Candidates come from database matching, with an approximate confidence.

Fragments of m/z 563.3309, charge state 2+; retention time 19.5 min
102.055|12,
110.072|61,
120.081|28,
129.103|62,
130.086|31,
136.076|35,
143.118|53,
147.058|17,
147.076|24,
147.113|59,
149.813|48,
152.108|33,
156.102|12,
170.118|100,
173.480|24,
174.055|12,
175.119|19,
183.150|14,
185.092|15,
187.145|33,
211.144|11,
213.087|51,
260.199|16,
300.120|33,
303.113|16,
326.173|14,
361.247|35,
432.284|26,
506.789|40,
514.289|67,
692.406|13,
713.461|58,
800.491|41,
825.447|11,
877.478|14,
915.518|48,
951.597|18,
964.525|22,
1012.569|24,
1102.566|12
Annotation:
mz,ion
129.103,y1-H2O
130.086,y1-NH3
147.113,y1
183.150,a2
211.144,b2
300.120,int PDS
326.173,b3
361.247,y2
432.284,y3
506.789,y9 2+
713.461,y6
800.491,y7
915.518,y8
1012.569,y9
Proposed peptide: LPDSPALAK(+86.04)K (0.90)
Mods: hydroxyisobutyrylation on K9 | Molecular formula: C51H88N12O16 | Theoretical neutral mass: 1124.6441 Da | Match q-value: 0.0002 | Protein's organism: Mus musculus | Observed mass: 1124.647 Da

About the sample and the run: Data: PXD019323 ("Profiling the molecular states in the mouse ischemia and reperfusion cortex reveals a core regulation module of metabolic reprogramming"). The biological source of the sample is Mus musculus. Proteins were digested with trypsin. Setup: Q Exactive Plus, HCD.